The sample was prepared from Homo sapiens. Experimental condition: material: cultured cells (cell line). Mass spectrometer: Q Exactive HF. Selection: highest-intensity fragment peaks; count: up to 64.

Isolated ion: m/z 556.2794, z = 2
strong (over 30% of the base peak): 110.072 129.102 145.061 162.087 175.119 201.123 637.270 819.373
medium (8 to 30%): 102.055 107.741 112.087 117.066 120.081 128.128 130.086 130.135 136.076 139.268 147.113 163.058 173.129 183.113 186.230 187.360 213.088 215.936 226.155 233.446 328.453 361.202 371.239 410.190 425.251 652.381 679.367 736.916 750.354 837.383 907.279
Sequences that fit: unidentified